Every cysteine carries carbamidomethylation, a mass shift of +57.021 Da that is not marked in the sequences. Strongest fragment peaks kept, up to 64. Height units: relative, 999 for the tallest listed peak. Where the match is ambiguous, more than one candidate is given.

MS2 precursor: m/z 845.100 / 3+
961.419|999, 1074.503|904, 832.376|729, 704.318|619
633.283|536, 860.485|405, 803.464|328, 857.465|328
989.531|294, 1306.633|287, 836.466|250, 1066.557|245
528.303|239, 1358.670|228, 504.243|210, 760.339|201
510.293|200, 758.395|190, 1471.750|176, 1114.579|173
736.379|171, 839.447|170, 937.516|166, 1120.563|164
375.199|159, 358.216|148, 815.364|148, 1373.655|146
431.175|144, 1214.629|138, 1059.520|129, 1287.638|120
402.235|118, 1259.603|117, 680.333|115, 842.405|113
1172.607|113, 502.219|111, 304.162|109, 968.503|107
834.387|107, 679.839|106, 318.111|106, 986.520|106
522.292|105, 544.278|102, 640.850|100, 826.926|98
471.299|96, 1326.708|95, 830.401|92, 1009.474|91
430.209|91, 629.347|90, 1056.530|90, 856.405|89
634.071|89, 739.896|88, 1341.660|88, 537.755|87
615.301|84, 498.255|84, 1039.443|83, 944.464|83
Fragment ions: 522.292 = y4 | 803.464 = y7 | 402.235 = y7^2+ | 860.485 = y8 | 989.531 = y9 | 1120.563 = y10 | 1306.633 = y12 | 544.278 = b5 | 760.339 = b7 | 986.520 = b9 | 1114.579 = b10 | 1214.629 = y22-H2O^2+ | 856.405 = b8-NH3 | 968.503 = b9-H2O | 318.111 = GEM internal | 510.293 = PALDL internal
First choice: SNLQTSELLQIGEMEGPALDLFK, probability 90%
Modifications: none
Chemical formula: C111H181N27O38S
Calculated mass: 2532.2782 Da
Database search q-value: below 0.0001
Measured neutral mass: 2532.278 Da

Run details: Species sampled: Arabidopsis thaliana. Sample details: extract: IgG bead affinity purification, in-gel tryptic digest. Proteolytic enzyme: trypsin. Tandem mass spectra were obtained on maXis.